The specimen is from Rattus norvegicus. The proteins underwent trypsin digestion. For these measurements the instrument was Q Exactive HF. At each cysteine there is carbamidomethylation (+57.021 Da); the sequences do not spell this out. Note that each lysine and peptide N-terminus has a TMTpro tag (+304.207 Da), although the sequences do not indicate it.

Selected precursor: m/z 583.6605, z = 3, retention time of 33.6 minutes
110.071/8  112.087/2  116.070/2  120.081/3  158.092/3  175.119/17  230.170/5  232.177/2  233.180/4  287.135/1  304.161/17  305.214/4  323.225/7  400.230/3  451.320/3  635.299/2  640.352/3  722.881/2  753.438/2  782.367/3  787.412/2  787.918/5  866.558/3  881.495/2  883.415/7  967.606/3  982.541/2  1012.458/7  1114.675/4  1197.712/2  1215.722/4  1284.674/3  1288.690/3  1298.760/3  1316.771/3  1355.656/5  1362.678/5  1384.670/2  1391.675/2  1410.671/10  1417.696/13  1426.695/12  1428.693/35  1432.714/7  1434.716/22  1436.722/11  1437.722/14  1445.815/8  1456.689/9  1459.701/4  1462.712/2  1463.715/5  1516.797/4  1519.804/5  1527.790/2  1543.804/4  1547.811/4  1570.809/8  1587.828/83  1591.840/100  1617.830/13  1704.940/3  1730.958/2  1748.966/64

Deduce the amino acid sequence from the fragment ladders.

A precursor at m/z 583.6605 with charge 3+ means a neutral mass of 1747.960 Da.

Reading the y ions from the C-terminus, with water plus a proton (19.018) as the start:
y1 175.119: +156.101 = R
y2 304.161: +129.042 = E
y(n) 635.299: +331.138 = a stretch of undetermined residues
y(n) 782.367: +147.068 = F
y(n) 883.415: +101.048 = T
y(n) 1012.458: +129.043 = E
MH+ exceeds the last y ion by 736.51, corresponding to K(+304.21) with the terminal +304.21

The b-ion series, read from the N-terminus, with a start of 1.007 (one proton):
b2 866.558: +865.551 = a gap that may be E + K(+304.21), after taking off the terminal +304.21 (this step gives no order)
b3 967.606: +101.048 = T
b4 1114.675: +147.069 = F
b5 1215.722: +101.047 = T
b6 1316.771: +101.049 = T
b7 1445.815: +129.044 = E
The whole peptide (MH+ - H2O) lies 285.14 above the last b ion, matching a gap that may be E + R, or V + W (this step gives no order)

For the matched peptide, KETFTTEER, the calculated mass is 1747.960 Da.

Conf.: firm, 99%
Fragment assignments:
112.087	imm R-NH3
120.081	imm F
158.092	y1-NH3
175.119	y1
287.135	y2-NH3
304.161	y2
305.214	tag ion
635.299	y5
782.367	y6
866.558	b2
883.415	y7
967.606	b3
1012.458	y8
1114.675	b4
1197.712	b5-H2O
1215.722	b5
1298.760	b6-H2O
1316.771	b6
1445.815	b7
1748.966	precursor